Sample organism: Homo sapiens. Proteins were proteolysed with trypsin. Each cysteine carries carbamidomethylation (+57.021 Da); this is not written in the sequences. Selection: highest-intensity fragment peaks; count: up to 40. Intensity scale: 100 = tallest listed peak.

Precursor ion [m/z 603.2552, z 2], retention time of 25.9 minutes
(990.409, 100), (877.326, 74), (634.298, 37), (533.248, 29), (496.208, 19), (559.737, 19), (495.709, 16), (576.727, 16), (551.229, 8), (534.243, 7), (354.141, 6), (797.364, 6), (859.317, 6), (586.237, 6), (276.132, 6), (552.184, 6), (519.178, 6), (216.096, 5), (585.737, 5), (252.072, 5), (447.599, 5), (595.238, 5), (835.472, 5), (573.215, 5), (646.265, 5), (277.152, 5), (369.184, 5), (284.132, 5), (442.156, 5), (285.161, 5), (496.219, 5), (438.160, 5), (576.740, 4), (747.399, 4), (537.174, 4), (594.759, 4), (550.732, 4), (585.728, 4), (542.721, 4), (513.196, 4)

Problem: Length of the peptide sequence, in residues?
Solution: It has 9 residues.

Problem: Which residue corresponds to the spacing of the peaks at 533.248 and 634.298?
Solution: The difference is 101.050, which corresponds to threonine (T), residue mass 101.048.

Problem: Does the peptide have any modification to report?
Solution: Yes (phosphorylation on Y4).

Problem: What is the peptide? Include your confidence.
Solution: SQIY(ph)TWDGR, confident, 99%

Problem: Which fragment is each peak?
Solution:
b2+: 216.096
y7++: 495.709
y7++ 13C: 496.208
y4+: 533.248
y8-H2O++: 550.732
y8-NH3++: 551.229
y8++: 559.737
y5+: 634.298
y6-H2O+: 859.317
y6+: 877.326
y7+: 990.409

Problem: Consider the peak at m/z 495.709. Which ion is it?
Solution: At m/z 495.709 the ion is y7++, which denotes the last 7 residues (IYTWDGR), charge 2+.